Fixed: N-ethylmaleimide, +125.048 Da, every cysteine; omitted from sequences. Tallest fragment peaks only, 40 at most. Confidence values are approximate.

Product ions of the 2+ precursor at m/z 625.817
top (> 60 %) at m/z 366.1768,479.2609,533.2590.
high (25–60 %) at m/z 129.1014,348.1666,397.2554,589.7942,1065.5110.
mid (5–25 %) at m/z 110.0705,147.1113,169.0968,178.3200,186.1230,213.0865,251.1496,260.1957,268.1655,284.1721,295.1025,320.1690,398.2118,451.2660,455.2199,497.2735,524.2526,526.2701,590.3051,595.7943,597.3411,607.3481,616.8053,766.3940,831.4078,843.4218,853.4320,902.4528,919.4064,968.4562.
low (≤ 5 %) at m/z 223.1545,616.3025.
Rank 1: GKPDSGPAAWHK
Chance of being right: 0.99
Modified residues: none | Backbone bonds with an ion: 6 of 11 | Neutral mass: 1249.619 Da | Stretches of unproven order: G1-K2, G6-W10
Fragment matches:
y10++: 533.26
y10: 1065.51
y1-H2O: 129.10
immonium H: 110.07
b2: 186.12
y8: 853.43
parent-H2O++: 616.81
b2-NH3: 169.10
y7: 766.39
y1: 147.11
y9: 968.46
b6-H2O: 524.25
y2: 284.17

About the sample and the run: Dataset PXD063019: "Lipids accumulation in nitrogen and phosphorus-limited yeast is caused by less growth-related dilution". Organisms in this study: Yarrowia lipolytica and Rhodotorula toruloides. Sample conditions: strain: IFO0880; material: cells; method: label-free data-dependent acquisition, Orbitrap Fusion Lumos. The proteins underwent trypsin digestion. Spectra were acquired by HCD fragmentation.